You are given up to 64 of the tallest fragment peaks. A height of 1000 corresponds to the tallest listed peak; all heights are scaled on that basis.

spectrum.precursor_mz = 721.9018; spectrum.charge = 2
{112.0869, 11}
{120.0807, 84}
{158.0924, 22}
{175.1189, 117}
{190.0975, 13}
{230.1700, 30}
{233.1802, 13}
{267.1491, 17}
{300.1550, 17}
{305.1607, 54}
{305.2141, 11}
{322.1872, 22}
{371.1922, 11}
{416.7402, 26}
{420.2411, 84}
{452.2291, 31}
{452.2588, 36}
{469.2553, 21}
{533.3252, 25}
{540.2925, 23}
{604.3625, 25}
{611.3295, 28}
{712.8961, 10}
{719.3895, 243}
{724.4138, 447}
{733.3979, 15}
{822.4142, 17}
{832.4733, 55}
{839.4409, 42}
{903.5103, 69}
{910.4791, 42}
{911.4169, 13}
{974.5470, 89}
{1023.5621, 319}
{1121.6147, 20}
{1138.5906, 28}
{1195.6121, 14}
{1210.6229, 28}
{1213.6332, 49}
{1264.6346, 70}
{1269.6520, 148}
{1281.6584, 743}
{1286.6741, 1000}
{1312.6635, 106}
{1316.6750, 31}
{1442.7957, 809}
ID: (tmtpro)-DLADIAAFFR (prob. 0.99)
Error: +0.0 ppm | Cleavages seen: 9 of 9 | Protein match: Triple functional domain protein (Trio, F1M0Z1) | Location: 42-51
Identified fragments:
- 175.1189: y1
- 322.1872: y2
- 469.2553: y3
- 540.2925: y4
- 611.3295: y5
- 724.4138: y6
- 839.4409: y7
- 910.4791: y8
- 1023.5621: y9
- 420.2411: b1
- 533.3252: b2
- 604.3625: b3
- 719.3895: b4
- 832.4733: b5
- 903.5103: b6
- 974.5470: b7
- 1121.6147: b8
- 158.0924: y1-NH3
- 305.1607: y2-NH3
- 452.2291: y3-NH3
- 822.4142: y7-NH3
- 712.8961: precursor-H2O++
- 1442.7957: precursor
- 300.1550: internal LAD
- 371.1922: internal ADIA
- 112.0869: imm R-NH3
- 120.0807: imm F
- 305.2141: tag ion

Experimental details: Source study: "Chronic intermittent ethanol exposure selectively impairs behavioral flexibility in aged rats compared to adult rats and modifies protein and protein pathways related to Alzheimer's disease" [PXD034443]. Sample origin: Rattus norvegicus. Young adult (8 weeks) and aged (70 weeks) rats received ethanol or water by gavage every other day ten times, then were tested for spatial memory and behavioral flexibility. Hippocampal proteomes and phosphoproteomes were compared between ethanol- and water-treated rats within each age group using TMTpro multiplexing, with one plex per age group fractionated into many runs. Experimental condition: material: hippocampus; time: young adult (8 weeks old at start); tmt mix: ethanol gavage and water gavage rats; fraction: 12. Protease for the digest: trypsin. Spectra were acquired on Q Exactive HF.